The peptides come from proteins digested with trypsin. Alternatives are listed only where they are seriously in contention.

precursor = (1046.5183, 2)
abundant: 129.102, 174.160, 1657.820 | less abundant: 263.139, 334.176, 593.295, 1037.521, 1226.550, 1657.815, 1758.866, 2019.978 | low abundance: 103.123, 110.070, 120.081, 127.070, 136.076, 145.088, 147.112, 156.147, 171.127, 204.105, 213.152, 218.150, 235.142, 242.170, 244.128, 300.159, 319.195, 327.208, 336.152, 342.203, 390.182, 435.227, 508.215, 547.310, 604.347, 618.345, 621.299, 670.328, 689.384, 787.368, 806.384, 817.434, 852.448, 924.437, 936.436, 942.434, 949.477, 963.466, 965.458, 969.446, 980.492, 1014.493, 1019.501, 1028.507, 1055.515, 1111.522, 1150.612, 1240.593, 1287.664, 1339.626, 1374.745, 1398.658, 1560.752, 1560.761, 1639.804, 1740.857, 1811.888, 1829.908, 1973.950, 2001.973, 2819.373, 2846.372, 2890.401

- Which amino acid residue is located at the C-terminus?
  Lysine [K].

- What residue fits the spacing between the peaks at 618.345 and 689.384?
  The gap amounts to 71.039; the matching residue is alanine (A) at residue mass 71.037.

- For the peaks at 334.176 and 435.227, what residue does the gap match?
  The gap is 101.051, which matches threonine (T), residue mass 101.048.

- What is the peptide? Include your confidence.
  VYATPGSEHLGQYAADLTAK
Match probability: 0.99

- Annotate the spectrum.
  129.102	y_1-H2O
1657.820	y_16
1037.521	y_10
263.139	b_2
1758.866	y_17
334.176	b_3
235.142	a_2
1150.612	y_11
147.112	y_1
1287.664	y_12
319.195	y_3
1829.908	y_18
1639.804	y_16-H2O
218.150	y_2
435.227	b_4
136.076	immonium Y
942.434	b_9
1811.888	y_18-H2O
852.448	y_8
621.299	PGSEHL internal
1740.857	y_17-H2O
1055.515	b_10
689.384	y_7
618.345	y_6
508.215	PGSEH internal
1560.761	y_15
1240.593	b_12
547.310	y_5
963.466	y_9-NH3
787.368	b_8-H2O
110.070	immonium H

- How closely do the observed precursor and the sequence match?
  The calculated m/z equals 1046.5209; accordingly, the error equals -2.5 ppm.

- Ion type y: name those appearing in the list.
  y1, y2, y3, y5, y6, y7, y8, y10, y11, y12, y15, y16, y17 and y18.

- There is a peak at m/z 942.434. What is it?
  You are looking at b_9 at m/z 942.434, which corresponds to the first 9 residues (VYATPGSEH), charge 1+.